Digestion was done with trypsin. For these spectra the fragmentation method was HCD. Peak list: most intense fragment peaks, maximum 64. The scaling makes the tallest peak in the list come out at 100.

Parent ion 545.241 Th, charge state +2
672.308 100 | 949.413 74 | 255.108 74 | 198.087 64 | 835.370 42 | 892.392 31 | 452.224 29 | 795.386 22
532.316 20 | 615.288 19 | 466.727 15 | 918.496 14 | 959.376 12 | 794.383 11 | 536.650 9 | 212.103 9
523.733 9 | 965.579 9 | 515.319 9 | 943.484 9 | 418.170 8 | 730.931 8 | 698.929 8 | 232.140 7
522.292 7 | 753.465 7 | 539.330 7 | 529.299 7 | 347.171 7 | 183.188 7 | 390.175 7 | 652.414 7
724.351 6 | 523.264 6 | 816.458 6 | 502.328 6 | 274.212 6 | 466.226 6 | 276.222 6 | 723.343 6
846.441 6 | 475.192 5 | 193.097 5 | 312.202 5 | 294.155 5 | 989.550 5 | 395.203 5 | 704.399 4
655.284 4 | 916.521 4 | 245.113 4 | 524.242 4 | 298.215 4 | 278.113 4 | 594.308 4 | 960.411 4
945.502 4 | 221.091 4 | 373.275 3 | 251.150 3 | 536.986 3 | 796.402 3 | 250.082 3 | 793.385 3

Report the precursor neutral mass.
M = (m/z − 1.00728) × 2 = 1088.467 Da.

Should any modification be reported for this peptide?
Yes, it bears carbamylation on the N-terminus.

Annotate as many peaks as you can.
{"y2 +GR": 232.140, "y3 +Y": 395.203, "y4 +G": 452.224, "y5 +Y": 615.288, "y6 +G": 672.308, "y7 +Y": 835.370, "y8 +G": 892.392, "y9 +G": 949.413, "b2 +(carb)-PG": 198.087, "b3 +G": 255.108, "b4 +Y": 418.170, "b5 +G": 475.192, "y6-NH3": 655.284, "a4": 390.175, "int GY-CO": 193.097, "int GY": 221.091, "int GGY": 278.113}

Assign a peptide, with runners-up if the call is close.
(carb)-PGGYGYGYGR (near certain, 99%)